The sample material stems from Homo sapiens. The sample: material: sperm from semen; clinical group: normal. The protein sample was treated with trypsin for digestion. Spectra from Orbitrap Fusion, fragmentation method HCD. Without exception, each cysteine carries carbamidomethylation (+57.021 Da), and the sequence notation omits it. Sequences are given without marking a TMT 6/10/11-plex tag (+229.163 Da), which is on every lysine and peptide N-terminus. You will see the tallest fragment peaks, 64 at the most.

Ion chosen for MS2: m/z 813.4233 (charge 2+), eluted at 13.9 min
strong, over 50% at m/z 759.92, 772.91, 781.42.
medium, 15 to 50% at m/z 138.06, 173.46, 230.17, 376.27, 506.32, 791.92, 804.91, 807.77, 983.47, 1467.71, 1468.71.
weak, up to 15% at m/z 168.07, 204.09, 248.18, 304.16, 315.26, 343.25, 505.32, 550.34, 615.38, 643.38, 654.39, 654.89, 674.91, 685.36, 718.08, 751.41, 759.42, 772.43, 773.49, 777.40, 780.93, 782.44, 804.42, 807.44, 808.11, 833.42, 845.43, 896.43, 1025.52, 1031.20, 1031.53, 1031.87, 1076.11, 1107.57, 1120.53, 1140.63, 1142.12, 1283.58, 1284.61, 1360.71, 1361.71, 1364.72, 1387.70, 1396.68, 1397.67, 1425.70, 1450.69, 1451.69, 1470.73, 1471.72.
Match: LYHSDACSSK
Probability correct: 99%
Alternatives: none
PTMs: only the fixed ones | Formula: C64[13C]8H114N16[15N]2O22S | Calculated monoisotopic mass: 1624.8285 Da | Bond coverage: 7 of 9 | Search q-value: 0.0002 | Protein's organism: Homo sapiens | Measured neutral mass: 1624.832 Da
Fragment assignments:
mz,ion
376.27,y1
550.34,y3
896.43,y6
983.47,y7
1120.53,y8
1283.58,y9
343.25,b1
506.32,b2
643.38,b3
845.43,b5
315.26,a1
615.38,a3
804.42,prec-H2O++
230.17,tag ion